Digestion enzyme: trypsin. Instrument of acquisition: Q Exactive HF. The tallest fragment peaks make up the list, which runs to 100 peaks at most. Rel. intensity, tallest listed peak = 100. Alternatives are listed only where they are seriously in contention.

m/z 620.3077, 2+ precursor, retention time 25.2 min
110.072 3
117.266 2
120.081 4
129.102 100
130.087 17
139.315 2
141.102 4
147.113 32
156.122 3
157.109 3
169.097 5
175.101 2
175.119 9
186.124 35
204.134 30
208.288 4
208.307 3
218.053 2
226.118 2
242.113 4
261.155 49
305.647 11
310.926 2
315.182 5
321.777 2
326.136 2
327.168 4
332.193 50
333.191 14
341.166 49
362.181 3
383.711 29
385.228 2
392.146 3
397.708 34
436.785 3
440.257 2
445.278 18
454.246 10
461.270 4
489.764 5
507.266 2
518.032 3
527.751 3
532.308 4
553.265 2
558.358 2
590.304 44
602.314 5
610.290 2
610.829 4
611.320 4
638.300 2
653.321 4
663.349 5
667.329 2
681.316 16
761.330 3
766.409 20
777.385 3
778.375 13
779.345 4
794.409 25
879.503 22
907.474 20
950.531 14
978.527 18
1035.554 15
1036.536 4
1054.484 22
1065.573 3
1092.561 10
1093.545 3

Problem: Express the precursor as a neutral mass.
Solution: Take the m/z, subtract 1.00728, multiply what remains by 2, and you get 1238.601 Da.

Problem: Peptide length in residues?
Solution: 11 residues long.

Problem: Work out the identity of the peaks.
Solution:
147.113 y1+ +K
461.270 y4+ +KAD
532.308 y5+ +A
663.349 y6+ +M
778.375 y7+ +D
1054.484 y9+ +FE
527.751 y9++
186.124 b2+ +GK
333.191 b3+ +F
779.345 b7+
129.102 y1-H2O+
130.087 y1-NH3+
169.097 b2-NH3+
315.182 b3-H2O+
761.330 b7-H2O+
120.081 F immonium

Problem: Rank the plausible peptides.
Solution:
1. GKFEDMAKADK - 99%
Likely also present: RMGHAGAIIAGGK/2 at m/z 619.84, with y2+ 204.134, y3+ 261.155, y4+ 332.193, y5+ 445.278, b5+ 553.265, y6+ 558.358, b6+ 610.290, b8+ 794.409, b10+ 978.527, b11+ 1035.554